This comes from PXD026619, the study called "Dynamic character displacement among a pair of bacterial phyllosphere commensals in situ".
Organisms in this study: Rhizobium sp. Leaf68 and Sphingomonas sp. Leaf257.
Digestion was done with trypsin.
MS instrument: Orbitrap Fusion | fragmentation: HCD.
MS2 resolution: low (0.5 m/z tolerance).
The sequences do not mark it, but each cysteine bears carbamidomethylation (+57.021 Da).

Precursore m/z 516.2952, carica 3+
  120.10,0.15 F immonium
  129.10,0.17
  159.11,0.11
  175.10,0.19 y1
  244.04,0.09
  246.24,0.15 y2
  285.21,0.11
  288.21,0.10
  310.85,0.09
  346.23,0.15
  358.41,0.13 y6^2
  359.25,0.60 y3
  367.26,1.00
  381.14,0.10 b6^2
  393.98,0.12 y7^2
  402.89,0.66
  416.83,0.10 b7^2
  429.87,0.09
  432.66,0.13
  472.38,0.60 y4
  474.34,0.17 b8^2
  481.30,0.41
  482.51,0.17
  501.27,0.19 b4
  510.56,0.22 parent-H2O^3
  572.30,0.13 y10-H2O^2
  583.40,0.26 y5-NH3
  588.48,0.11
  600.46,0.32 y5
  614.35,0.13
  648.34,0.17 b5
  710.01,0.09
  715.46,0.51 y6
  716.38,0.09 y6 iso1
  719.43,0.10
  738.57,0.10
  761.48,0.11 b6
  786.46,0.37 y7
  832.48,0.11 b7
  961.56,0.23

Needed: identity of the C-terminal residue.
Residue: arginine (R).

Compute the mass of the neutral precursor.
That works out to 1545.864 Da: (m/z − 1.00728) × 3.

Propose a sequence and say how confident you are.
TRKDFLADQIIAR, very strong, 99%

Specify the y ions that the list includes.
y1, y2, y3, y4, y5, y6 and y7.

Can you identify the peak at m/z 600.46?
For m/z 600.46, the assignment is y5: the last 5 residues (QIIAR), charge 1+.

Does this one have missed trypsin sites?
2, on the C-terminal side of R2 and K3.